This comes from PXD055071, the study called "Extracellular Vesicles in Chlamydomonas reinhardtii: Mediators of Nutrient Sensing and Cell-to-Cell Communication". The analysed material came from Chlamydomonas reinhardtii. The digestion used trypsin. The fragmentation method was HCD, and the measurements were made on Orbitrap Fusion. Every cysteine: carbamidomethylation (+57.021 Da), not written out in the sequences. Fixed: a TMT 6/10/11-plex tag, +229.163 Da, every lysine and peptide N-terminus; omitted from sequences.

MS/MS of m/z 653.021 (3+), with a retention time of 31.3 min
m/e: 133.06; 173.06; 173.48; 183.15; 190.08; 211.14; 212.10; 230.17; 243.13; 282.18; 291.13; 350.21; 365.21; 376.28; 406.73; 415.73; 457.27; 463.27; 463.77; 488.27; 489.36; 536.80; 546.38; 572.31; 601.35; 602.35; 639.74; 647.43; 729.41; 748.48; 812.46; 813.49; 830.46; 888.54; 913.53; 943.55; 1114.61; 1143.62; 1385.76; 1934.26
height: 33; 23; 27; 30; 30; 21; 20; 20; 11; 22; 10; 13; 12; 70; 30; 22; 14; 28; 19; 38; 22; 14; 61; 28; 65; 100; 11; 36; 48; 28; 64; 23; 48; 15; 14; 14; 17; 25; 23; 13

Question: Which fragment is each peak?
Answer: 133.06 -> y1 +N, 190.08 -> y2 +G, 291.13 -> y3 +T, 572.31 -> y6 +PIA, 488.27 -> b3 +GNS, 601.35 -> b4 +I, 729.41 -> b5 +Q, 830.46 -> b6 +T, 943.55 -> b7 +I, 1143.62 -> b9 +EA, 1385.76 -> b11 +LE, 173.06 -> y2-NH3, 282.18 -> internal PIA, 230.17 -> intact tag

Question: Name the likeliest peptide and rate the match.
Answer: GNSIQTIEALEPIATGN, 0.99

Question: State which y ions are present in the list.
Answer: y1, y2, y3 and y6.

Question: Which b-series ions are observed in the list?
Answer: b3, b4, b5, b6, b7, b9 and b11.

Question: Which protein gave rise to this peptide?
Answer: Small nuclear ribonucleoprotein G (CHLRE_13g566050v5, A8HRS8), residues 61 to 77.